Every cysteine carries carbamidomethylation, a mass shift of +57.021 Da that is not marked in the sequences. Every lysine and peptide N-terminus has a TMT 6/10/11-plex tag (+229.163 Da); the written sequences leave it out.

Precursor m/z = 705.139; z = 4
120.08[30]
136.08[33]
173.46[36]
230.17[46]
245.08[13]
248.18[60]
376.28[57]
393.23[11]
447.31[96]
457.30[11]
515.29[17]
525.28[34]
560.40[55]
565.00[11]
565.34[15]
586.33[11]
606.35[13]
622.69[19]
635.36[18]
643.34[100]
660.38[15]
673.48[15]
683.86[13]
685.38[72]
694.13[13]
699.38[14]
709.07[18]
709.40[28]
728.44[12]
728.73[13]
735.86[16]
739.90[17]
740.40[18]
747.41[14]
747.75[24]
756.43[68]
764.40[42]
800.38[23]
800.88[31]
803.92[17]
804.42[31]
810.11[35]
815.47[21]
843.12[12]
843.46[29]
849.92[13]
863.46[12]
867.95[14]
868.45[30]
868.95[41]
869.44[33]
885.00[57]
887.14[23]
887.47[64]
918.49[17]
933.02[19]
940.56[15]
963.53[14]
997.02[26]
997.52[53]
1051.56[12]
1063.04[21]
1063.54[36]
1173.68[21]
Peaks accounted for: no ion series assigned
Proposed peptide: not identified
Neutral mass: 2816.527 Da

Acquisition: The specimen is from Homo sapiens. Sample details: material: sperm from semen; clinical group: normal. The peptides come from proteins digested with trypsin. Instrument = Orbitrap Fusion; fragmentation = HCD.